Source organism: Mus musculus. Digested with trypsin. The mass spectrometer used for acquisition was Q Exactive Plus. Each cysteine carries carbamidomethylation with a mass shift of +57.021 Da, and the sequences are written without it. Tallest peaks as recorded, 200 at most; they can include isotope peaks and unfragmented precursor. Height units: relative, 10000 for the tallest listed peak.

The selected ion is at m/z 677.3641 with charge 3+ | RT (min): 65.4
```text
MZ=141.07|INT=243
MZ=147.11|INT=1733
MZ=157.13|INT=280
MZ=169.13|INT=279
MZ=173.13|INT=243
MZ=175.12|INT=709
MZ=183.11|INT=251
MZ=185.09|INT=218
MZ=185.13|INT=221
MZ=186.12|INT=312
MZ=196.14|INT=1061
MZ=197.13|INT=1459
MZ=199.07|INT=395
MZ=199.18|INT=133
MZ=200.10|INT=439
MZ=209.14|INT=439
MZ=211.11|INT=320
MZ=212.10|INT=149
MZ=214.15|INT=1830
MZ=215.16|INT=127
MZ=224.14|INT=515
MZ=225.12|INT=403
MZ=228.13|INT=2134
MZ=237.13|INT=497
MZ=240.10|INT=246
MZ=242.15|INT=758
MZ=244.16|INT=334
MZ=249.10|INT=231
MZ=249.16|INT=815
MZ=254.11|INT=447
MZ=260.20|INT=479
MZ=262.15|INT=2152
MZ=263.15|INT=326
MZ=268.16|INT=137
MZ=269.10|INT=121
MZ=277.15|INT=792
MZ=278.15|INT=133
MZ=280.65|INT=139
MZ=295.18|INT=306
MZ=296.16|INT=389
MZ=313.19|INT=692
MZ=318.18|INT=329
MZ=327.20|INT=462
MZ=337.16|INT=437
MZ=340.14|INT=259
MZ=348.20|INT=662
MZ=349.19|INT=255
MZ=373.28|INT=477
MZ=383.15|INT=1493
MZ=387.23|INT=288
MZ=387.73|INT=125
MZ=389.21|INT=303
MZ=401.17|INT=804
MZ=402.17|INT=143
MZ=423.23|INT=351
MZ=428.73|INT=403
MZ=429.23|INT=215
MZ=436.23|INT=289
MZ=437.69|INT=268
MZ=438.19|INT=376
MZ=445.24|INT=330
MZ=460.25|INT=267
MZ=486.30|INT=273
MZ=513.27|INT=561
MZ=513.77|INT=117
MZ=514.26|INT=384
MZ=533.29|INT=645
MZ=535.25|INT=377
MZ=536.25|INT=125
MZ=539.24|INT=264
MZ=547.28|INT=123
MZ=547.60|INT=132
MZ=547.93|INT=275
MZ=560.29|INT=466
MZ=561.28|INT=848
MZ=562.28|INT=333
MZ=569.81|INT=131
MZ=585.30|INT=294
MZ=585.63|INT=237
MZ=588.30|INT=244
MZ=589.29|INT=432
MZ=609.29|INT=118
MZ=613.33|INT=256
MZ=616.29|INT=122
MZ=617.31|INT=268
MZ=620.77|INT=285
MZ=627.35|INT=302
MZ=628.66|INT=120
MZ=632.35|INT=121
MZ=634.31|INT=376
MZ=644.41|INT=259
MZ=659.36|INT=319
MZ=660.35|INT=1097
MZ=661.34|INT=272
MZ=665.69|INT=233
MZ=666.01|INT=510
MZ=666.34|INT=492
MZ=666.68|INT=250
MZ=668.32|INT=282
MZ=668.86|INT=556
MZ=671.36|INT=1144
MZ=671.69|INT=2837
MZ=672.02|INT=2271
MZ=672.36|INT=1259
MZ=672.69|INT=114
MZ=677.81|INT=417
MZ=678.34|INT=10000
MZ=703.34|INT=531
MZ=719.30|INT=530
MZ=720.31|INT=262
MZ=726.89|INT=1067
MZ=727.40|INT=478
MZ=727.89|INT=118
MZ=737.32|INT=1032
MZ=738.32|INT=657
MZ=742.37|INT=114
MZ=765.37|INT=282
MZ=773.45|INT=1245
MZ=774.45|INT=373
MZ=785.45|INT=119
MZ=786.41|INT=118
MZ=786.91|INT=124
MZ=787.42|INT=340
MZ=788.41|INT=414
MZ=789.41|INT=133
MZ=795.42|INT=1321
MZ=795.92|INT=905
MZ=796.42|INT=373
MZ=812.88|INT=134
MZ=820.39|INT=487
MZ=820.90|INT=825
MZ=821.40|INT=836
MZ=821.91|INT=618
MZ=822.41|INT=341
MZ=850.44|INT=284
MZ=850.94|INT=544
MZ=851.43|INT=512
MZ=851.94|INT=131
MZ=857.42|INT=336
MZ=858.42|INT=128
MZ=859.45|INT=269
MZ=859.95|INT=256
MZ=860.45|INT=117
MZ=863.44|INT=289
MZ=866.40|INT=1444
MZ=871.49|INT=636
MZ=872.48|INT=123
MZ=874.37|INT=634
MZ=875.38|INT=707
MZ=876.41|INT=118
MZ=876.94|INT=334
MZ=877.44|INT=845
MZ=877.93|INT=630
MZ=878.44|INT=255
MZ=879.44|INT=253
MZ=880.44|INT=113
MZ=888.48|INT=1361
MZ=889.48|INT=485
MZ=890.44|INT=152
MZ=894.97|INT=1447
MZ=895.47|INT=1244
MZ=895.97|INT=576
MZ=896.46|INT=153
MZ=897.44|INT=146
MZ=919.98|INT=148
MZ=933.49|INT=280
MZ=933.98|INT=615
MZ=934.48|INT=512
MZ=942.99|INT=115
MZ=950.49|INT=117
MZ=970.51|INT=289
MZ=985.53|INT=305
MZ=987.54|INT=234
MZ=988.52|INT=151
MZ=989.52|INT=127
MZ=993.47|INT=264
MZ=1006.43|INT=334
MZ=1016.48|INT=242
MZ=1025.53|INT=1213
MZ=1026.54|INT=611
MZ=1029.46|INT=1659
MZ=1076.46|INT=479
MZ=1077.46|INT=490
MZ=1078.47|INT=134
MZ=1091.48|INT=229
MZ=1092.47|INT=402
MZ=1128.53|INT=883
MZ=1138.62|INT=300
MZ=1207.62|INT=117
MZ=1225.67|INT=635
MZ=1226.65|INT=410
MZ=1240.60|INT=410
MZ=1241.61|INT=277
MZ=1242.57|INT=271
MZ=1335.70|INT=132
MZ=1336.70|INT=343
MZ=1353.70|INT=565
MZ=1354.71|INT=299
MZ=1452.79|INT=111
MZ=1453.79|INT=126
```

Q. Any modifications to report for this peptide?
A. No, nothing to report.

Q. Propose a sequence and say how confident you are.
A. QLAQHVQSLHDERDLIK
Estimated probability: 99%

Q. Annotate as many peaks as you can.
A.
y1	147.11
internal-LA-28	157.13
internal-LA	185.13
internal-AQ	200.10
internal-HV-28	209.14
a2	214.15
a2 13C	215.16
b2-18	224.14
b2-17	225.12
internal-HV	237.13
b2	242.15
y2	260.20
b5-18(2+)	280.65
b3-18	295.18
b3-17	296.16
b3	313.19
internal-AQH	337.16
y3	373.28
y6(2+)	387.23
y6(2+) 13C	387.73
b4-18	423.23
y7-17(2+)	436.23
y8(2+)	513.27
internal-ERDL	514.26
b5-18	560.29
b5-17	561.28
b5-17 13C	562.28
y9(2+)	569.81
y10(2+)	613.33
y5	644.41
b6-18	659.36
b6-17	660.35
y11-17(2+)	668.86
p-18(3+)	671.36
p-17(3+)	671.69
p-17(3+) 13C	672.02
p-17(3+) 13C2	672.36
y12(2+)	726.89
y12(2+) 13C	727.40
y12(2+) 13C2	727.89
y6	773.45
y6 13C	774.45
y13-18(2+)	786.41
y13-17(2+)	786.91
b7-18	787.42
b7-17	788.41
b7-17 13C	789.41
y13(2+)	795.42
y13(2+) 13C	795.92
y13(2+) 13C2	796.42
b14-18(2+)	820.39
b14-17(2+)	820.90
b14-17(2+) 13C	821.40
b14-17(2+) 13C2	821.91
b14-17(2+) 13C3	822.41
y14-18(2+)	850.44
y14-17(2+)	850.94
y14(2+)	859.45
y14(2+) 13C	859.95
b15-18(2+)	876.94
b15-17(2+)	877.44
b15-17(2+) 13C	877.93
b15-17(2+) 13C2	878.44
y7	888.48
y7 13C	889.48
y15(2+)	894.97
y15(2+) 13C	895.47
y15(2+) 13C2	895.97
b16-18(2+)	933.49
b16-17(2+)	933.98
b16-17(2+) 13C	934.48
y16-17(2+)	942.99
b9-18	987.54
b9-17	988.52
b9-17 13C	989.52
y8	1025.53
y8 13C	1026.54
y9	1138.62
y10	1225.67
b11-17	1240.60
y11-18	1335.70
y11-17	1336.70
y11	1353.70
y11 13C	1354.71
y12	1452.79
y12 13C	1453.79
Likely co-fragmented peptide: INVYYNEAAGNK, charge 2, m/z 678.33; its peaks: b2 228.13, y3 318.18, b3 327.20, y4 389.21, y5 460.25, y6 589.29, y7 703.34, y8 866.40, y9 1029.46, y10 1128.53, y11 1242.57